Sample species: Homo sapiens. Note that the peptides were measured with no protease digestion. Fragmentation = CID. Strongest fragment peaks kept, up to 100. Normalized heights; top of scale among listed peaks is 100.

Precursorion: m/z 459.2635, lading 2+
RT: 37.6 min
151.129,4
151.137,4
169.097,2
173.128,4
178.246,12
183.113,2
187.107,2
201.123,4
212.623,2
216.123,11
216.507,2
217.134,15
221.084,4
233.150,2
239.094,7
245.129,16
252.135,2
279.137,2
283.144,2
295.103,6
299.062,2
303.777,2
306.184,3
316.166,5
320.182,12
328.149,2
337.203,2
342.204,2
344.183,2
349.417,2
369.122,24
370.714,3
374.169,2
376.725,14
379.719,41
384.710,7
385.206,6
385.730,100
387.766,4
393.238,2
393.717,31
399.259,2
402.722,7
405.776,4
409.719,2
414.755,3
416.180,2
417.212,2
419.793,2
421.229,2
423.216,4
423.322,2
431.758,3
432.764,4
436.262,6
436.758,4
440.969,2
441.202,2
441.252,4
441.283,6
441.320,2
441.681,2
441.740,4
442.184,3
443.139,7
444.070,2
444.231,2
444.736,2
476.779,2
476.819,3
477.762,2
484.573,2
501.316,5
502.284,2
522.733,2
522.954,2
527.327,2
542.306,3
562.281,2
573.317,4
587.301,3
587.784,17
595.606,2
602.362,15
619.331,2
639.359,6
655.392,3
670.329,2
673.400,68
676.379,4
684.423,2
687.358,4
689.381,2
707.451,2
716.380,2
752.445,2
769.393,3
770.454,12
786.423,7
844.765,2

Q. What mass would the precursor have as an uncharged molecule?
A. The expression (m/z − 1.00728) × 2 evaluates to 916.512 Da.

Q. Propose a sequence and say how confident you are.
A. FPATRNVL (0.99)

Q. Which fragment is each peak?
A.
169.097  PA internal
217.134  a(2)
245.129  b(2)
316.166  b(3)
337.203  y(6)^2
344.183  b(6)^2
376.725  y(7)-18^2
384.710  b(7)-18^2
385.206  b(7)-17^2
385.730  y(7)^2
393.717  b(7)^2
417.212  b(4)
501.316  y(4)
573.317  b(5)
602.362  y(5)
639.359  PATRNV internal
655.392  y(6)-18
670.329  b(6)-17
673.400  y(6)
687.358  b(6)
752.445  y(7)-18
769.393  b(7)-17
770.454  y(7)
786.423  b(7)